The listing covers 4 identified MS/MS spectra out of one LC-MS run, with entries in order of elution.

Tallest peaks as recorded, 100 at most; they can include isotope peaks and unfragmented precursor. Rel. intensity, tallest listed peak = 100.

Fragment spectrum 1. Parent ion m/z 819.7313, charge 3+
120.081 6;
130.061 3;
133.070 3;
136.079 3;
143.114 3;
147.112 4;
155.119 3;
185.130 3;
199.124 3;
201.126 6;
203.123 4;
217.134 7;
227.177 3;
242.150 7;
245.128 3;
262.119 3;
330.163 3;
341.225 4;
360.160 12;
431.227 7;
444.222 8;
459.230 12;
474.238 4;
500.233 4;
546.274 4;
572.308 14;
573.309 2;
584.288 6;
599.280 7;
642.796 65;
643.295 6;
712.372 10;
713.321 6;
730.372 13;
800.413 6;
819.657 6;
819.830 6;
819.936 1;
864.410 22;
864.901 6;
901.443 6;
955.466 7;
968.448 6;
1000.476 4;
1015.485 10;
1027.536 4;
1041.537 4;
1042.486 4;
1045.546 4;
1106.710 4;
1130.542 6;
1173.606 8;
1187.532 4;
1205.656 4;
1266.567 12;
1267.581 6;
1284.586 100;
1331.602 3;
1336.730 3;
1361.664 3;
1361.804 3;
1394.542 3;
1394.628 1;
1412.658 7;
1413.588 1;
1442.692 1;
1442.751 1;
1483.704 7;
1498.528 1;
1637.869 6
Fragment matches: 901.443 -> y7 | 1015.485 -> y8 +N | 1187.532 -> y10 +GD | 1284.586 -> y11 +P | 642.796 -> y11^2 | 1412.658 -> y12 +Q | 1483.704 -> y13 +A | 864.410 -> y15^2 +PF | 360.160 -> b3 +VME | 459.230 -> b4 +V | 572.308 -> b5 +I | 730.372 -> b7 +GT | 1045.546 -> b10 +PFA | 1173.606 -> b11 +Q | 1442.692 -> b14 +PGD | 1266.567 -> y11-H2O | 1394.628 -> y12-H2O | 712.372 -> b7-H2O | 1027.536 -> b10-H2O | 203.123 -> a2 | 217.134 -> internal PF-CO | 245.128 -> internal PF | 444.222 -> internal PFAQ | 120.081 -> Imm-F | 573.309 -> b5 isotope | 643.295 -> y11^2 isotope
Match: VMEVIGTPFAQPGDNTGYYIER
Estimated confidence: 0.90

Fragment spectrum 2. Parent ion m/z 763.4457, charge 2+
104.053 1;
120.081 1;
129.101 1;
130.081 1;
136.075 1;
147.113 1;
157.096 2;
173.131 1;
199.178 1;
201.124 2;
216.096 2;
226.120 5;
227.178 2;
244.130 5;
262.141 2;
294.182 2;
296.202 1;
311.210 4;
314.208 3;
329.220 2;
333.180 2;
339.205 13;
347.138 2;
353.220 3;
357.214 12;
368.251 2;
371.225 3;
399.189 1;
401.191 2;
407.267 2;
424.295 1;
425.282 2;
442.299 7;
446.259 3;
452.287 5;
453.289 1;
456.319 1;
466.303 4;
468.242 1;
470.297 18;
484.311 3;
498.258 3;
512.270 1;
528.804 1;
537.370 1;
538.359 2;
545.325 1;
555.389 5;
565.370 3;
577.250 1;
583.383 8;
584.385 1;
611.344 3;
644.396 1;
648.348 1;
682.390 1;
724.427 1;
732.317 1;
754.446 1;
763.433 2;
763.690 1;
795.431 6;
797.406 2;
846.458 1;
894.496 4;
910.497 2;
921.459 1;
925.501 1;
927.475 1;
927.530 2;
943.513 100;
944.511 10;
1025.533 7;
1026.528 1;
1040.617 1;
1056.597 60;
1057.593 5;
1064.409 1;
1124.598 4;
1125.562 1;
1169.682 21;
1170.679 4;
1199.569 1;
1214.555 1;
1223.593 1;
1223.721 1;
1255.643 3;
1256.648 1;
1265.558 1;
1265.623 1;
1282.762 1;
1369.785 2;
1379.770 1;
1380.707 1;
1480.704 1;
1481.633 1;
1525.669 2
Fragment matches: 147.113 -> y1 +K | 262.141 -> y2 +D | 333.180 -> y3 +A | 446.259 -> y4 +I | 545.325 -> y5 +V | 644.396 -> y6 +V | 846.458 -> y8 +SD | 943.513 -> y9 +P | 1056.597 -> y10 +L | 528.804 -> y10^2 | 1169.682 -> y11 +I | 1282.762 -> y12 +L | 1369.785 -> y13 +S | 157.096 -> b2 +GV | 244.130 -> b3 +S | 357.214 -> b4 +L | 470.297 -> b5 +I | 583.383 -> b6 +L | 1379.770 -> b14 | 925.501 -> y9-H2O | 226.120 -> b3-H2O | 339.205 -> b4-H2O | 452.287 -> b5-H2O | 565.370 -> b6-H2O | 129.101 -> a2 | 329.220 -> a4 | 555.389 -> a6 | 754.446 -> precursor-H2O^2 | 201.124 -> internal SL | 227.178 -> internal LI | 314.208 -> internal SLI | 399.189 -> internal PSDV | 498.258 -> internal PSDVV | 611.344 -> internal PSDVVI | 453.289 -> b5-H2O isotope | 584.385 -> b6 isotope | 944.511 -> y9 isotope | 1057.593 -> y10 isotope | 1170.679 -> y11 isotope
Match: GVSLILPSDVVIADK
Estimated confidence: 0.99

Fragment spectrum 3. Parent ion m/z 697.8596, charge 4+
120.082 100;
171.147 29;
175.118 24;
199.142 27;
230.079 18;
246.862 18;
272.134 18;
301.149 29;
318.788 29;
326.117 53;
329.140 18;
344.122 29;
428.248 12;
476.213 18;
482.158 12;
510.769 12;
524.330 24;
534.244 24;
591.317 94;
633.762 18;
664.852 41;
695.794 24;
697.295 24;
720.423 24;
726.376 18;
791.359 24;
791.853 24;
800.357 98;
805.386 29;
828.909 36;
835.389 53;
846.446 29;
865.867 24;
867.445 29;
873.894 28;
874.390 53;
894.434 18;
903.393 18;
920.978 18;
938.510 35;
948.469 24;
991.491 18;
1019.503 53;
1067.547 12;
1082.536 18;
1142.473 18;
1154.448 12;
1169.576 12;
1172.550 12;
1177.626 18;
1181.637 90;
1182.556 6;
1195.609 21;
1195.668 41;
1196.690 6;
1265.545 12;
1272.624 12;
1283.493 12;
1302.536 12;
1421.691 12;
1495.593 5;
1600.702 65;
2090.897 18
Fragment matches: 175.118 -> y1 +R | 524.330 -> y4 +HVL | 726.376 -> y6 +SD | 1181.637 -> y11 | 591.317 -> y11^2 | 664.852 -> y12^2 +F | 828.909 -> y16^2 | 920.978 -> y18^2 +AI | 835.389 -> b8 | 948.469 -> b9 +I | 1019.503 -> b10 +A | 1067.547 -> y10-NH3 | 230.079 -> internal GGD | 120.082 -> Imm-F
Match: VTDGIYEGIAIGGDVFPGSTLSDHVLR
Estimated confidence: 0.90

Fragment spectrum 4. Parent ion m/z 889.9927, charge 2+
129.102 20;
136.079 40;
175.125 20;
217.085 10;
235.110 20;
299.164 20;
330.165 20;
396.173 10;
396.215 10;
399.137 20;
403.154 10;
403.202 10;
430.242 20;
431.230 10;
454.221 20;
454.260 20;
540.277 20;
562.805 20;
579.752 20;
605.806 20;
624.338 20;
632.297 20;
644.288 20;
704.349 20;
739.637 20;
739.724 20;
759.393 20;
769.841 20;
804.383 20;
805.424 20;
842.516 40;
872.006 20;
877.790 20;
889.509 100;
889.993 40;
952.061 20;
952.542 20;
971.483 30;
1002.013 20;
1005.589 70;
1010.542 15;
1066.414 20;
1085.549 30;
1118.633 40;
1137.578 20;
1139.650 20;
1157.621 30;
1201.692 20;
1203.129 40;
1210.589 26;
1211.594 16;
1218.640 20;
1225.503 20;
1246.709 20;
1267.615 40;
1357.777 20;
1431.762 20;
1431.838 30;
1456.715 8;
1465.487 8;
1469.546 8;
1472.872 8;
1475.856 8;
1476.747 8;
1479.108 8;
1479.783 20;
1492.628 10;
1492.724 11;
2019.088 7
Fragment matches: 430.242 -> y4 | 842.516 -> y8 | 1005.589 -> y9 +Y | 1246.709 -> y11 +QL | 235.110 -> b2 +AY | 1137.578 -> b10 | 1357.777 -> y12-NH3 | 1218.640 -> b11-H2O | 889.993 -> precursor^2 | 136.079 -> Imm-Y
Match: AYLGQQLYLSVLSPAR
Estimated confidence: 0.90

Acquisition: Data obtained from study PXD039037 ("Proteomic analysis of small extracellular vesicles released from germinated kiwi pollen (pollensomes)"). The sample comes from Actinidia chinensis. Experimental condition: material: extracellular vesicles from pollen; treatment: germinated pollen; medium: germination medium (10% sucrose, boric acid, calcium nitrate). enzyme=trypsin. MS used: TripleTOF 6600.